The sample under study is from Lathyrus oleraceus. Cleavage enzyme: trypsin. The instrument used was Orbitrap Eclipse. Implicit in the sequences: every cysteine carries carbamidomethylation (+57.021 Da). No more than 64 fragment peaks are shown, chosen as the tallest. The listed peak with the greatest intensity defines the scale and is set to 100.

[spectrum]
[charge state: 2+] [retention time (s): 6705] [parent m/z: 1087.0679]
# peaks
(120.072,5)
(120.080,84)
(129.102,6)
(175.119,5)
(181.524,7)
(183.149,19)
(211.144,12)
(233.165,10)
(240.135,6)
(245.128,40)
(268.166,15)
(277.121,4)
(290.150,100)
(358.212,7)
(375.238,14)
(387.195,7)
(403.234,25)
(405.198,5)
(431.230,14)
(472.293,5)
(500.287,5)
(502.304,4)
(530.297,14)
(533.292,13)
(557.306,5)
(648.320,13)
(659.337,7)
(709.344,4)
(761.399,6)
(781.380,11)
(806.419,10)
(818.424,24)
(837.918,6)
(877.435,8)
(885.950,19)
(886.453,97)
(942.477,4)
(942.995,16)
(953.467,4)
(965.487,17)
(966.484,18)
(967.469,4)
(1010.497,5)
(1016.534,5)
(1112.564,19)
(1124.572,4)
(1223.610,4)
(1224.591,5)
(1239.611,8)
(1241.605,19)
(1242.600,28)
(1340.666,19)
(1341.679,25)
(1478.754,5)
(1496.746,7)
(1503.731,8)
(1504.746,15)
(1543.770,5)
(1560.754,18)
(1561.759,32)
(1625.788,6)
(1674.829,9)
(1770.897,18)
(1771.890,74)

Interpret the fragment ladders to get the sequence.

With a charge of 2+, the precursor at m/z 1087.0679 amounts to 2172.121 Da as a neutral molecule.

y-ion series, C-terminus onward, starting at 19.018 (water plus a proton):
y(n) 405.198: +386.180 = an unresolved gap
y(n) 533.292: +128.094 = K
y(n) 648.320: +115.028 = D
y(n) 761.399: +113.079 = L/I
y(n) 818.424: +57.025 = G
y(n) 965.487: +147.063 = F
y(n) 1112.564: +147.077 = F
y(n) 1241.605: +129.041 = E
y(n) 1340.666: +99.061 = V
y(n) 1503.731: +163.065 = Y
y(n) 1560.754: +57.023 = G
y(n) 1770.897: +210.143 = a gap, perhaps L/I + P
How far from the last y ion to MH+? 402.23 = an unresolved gap

b-ion ladder, read starting at the N-terminus, from a single proton (1.007):
b(n) 290.150: +289.143 = an unresolved gap
b(n) 403.234: +113.084 = L/I
b(n) 500.287: +97.053 = P

From b 500.287, y 1560.754 and the neutral mass: 113.09 = L/I

Together the steps give [gap 289.143]LPLGYVEFFGLDK[gap 386.180], with each open stretch written as its mass. Mass does not tell L from I, so L stands for either.

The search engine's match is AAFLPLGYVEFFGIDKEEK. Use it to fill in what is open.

289.143 Da is AAF, whose residues add up to 289.143.
386.180 Da is EEK, whose residues add up to 386.180.
Total: 2172.114 Da calculated, 2172.121 Da from the precursor.

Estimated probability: 99%
Peak assignments: 405.198 -> y3, 533.292 -> y4, 648.320 -> y5, 761.399 -> y6, 818.424 -> y7, 965.487 -> y8, 1112.564 -> y9, 1241.605 -> y10, 1340.666 -> y11, 1503.731 -> y12, 1560.754 -> y13, 1770.897 -> y15, 885.950 -> y15^2, 290.150 -> b3, 403.234 -> b4, 500.287 -> b5, 129.102 -> y1-H2O, 877.435 -> y15-NH3^2, 375.238 -> a4, 472.293 -> a5, 183.149 -> internal LP-CO, 211.144 -> internal LP, 268.166 -> internal PLG, 358.212 -> internal FLP, 431.230 -> internal PLGY, 530.297 -> internal PLGYV, 659.337 -> internal PLGYVE, 120.080 -> imm F, 966.484 -> y8+i, 1242.600 -> y10+i, 1341.679 -> y11+i, 1561.759 -> y13+i